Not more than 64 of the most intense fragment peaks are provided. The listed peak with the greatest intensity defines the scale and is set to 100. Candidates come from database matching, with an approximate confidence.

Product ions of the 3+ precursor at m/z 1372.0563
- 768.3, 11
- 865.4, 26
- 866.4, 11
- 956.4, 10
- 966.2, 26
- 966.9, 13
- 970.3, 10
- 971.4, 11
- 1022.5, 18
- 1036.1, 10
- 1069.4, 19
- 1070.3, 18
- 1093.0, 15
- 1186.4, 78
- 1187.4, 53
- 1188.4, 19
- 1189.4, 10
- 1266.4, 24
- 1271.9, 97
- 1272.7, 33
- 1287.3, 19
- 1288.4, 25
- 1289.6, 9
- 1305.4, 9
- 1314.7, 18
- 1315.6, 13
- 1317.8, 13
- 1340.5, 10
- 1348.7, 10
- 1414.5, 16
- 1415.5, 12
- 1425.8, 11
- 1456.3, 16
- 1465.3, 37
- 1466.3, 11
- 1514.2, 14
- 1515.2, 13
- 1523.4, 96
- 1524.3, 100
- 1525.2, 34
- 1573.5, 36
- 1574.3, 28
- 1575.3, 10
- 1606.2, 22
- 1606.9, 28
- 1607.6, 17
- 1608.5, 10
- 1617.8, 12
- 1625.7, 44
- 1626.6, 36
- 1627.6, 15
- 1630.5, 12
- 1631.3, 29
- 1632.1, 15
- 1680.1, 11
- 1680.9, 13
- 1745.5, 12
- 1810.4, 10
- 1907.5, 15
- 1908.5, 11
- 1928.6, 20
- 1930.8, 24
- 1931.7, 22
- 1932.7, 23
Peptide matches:
1) MGIPVEEVDVPVVGGHAGITILPLFSQATPAANLSEEDLK	90%
Elemental formula: C184H297N45O59S
Mass error: +3.1 ppm
Backbone bonds with an ion: 11 of 39
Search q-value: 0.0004
Order not shown by the fragments: M1-I3, P4-E7, P11-I21, P23-F25, Q27-A28, P30-K40
Interpreted peaks:
- 768.3, 11 (?)
- 865.4, 26 (?)
- 866.4, 11 (?)
- 956.4, 10 (?)
- 966.2, 26 (?)
- 966.9, 13 (?)
- 970.3, 10 (b9)
- 971.4, 11 (?)
- 1022.5, 18 (y19(2+))
- 1036.1, 10 (b21(2+))
- 1069.4, 19 (b10)
- 1070.3, 18 (?)
- 1093.0, 15 (?)
- 1186.4, 78 (y11)
- 1187.4, 53 (y11 iso1)
- 1188.4, 19 (?)
- 1189.4, 10 (?)
- 1266.4, 24 (?)
- 1271.9, 97 (y37(3+))
- 1272.7, 33 (?)
- 1287.3, 19 (y12)
- 1288.4, 25 (?)
- 1289.6, 9 (?)
- 1305.4, 9 (?)
- 1314.7, 18 (b26(2+))
- 1315.6, 13 (?)
- 1317.8, 13 (?)
- 1340.5, 10 (y13-18)
- 1348.7, 10 (?)
- 1414.5, 16 (b28(2+))
- 1415.5, 12 (?)
- 1425.8, 11 (?)
- 1456.3, 16 (?)
- 1465.3, 37 (?)
- 1466.3, 11 (?)
- 1514.2, 14 (?)
- 1515.2, 13 (?)
- 1523.4, 96 (y30(2+))
- 1524.3, 100 (?)
- 1525.2, 34 (?)
- 1573.5, 36 (y15)
- 1574.3, 28 (y15 iso1)
- 1575.3, 10 (?)
- 1606.2, 22 (?)
- 1606.9, 28 (?)
- 1607.6, 17 (?)
- 1608.5, 10 (?)
- 1617.8, 12 (?)
- 1625.7, 44 (?)
- 1626.6, 36 (?)
- 1627.6, 15 (?)
- 1630.5, 12 (y32(2+))
- 1631.3, 29 (?)
- 1632.1, 15 (?)
- 1680.1, 11 (y33(2+))
- 1680.9, 13 (?)
- 1745.5, 12 (?)
- 1810.4, 10 (?)
- 1907.5, 15 (?)
- 1908.5, 11 (?)
- 1928.6, 20 (?)
- 1930.8, 24 (y18)
- 1931.7, 22 (y18 iso1)
- 1932.7, 23 (?)

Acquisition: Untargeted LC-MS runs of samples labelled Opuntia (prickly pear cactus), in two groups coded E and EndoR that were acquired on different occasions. The proteins were cleaved with trypsin. Fragmentation | CID. Low-resolution MS/MS; allow 0.5 m/z on fragment masses.